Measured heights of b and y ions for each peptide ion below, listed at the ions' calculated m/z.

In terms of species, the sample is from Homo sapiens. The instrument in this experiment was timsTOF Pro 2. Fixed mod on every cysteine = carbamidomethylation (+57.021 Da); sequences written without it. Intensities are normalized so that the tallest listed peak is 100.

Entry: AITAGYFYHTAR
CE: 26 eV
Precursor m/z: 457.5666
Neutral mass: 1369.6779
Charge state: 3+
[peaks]
(347.204 78) = y3
(397.701 85) = y6(2+)
(484.263 100) = y4
(507.743 53) = y8(2+)
(543.262 95) = y9(2+)
(593.786 66) = y10(2+)
(647.326 54) = y5
(794.394 70) = y6
(957.458 30) = y7
(1014.479 73) = y8

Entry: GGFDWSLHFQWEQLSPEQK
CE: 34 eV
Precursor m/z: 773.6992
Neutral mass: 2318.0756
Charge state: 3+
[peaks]
(275.171 51) = y2
(501.267 93) = y4
(563.225 48) = b5
(588.299 41) = y5
(681.307 59) = b11(2+)
(701.383 31) = y6
(745.828 65) = b12(2+)
(809.857 35) = b13(2+)
(829.441 48) = y7
(866.399 71) = b14(2+)
(878.936 100) = y14(2+)
(909.915 42) = b15(2+)
(958.484 43) = y8
(971.976 82) = y15(2+)
(1029.489 70) = y16(2+)
(1047.468 50) = b9

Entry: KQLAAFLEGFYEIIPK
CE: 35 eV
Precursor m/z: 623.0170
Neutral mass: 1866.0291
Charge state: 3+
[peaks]
(244.166 26) = y2
(357.250 37) = y3
(370.245 24) = b3
(381.723 37) = y6(2+)
(441.282 8) = b4
(470.334 20) = y4
(479.771 24) = b9(2+)
(512.319 25) = b5
(553.306 34) = b10(2+)
(599.376 49) = y5
(659.388 100) = b6
(678.366 14) = y11(2+)
(762.440 80) = y6
(772.472 22) = b7
(860.969 26) = b15(2+)
(901.514 21) = b8
(909.508 21) = y7
(958.536 24) = b9
(966.529 38) = y8
(1095.572 17) = y9
(1105.604 13) = b10
(1208.656 17) = y10
(1268.667 17) = b11

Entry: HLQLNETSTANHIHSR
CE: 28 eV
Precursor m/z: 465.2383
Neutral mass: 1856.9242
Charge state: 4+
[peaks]
(368.193 38) = b6(2+)
(379.209 43) = b3
(399.210 100) = y3
(468.244 52) = y8(2+)
(492.293 40) = b4
(511.760 39) = y9(2+)
(512.294 38) = y4
(512.757 40) = b9(2+)
(562.284 38) = y10(2+)
(606.336 20) = b5
(626.805 60) = y11(2+)
(649.353 44) = y5
(735.378 34) = b6
(763.396 18) = y6
(834.433 26) = y7
(836.426 16) = b7
(935.481 48) = y8
(1123.560 27) = y10

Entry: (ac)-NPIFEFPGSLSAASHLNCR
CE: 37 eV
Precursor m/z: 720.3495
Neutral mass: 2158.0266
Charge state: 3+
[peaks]
(514.266 99) = b4
(608.299 44) = y11(2+)
(636.809 27) = y12(2+)
(643.309 30) = b5
(685.336 51) = y13(2+)
(699.336 23) = y5
(758.870 3) = y14(2+)
(823.391 22) = y15(2+)
(887.430 100) = b7
(928.442 23) = y8
(944.451 59) = b8
(1215.590 35) = y11
(1272.611 26) = y12

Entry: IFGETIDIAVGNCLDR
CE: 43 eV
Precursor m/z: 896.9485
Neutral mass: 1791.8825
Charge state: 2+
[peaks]
(261.160 17) = b2
(318.181 51) = b3
(447.224 29) = b4
(548.271 100) = b5
(563.261 61) = y4
(661.356 42) = b6
(677.304 49) = y5
(734.325 39) = y6
(776.383 39) = b7
(833.393 57) = y7
(889.467 30) = b8
(904.431 27) = y8
(960.504 32) = b9
(1017.515 28) = y9
(1059.572 68) = b10
(1132.542 50) = y10
(1245.626 25) = y11
(1346.673 22) = y12
(1532.737 14) = y14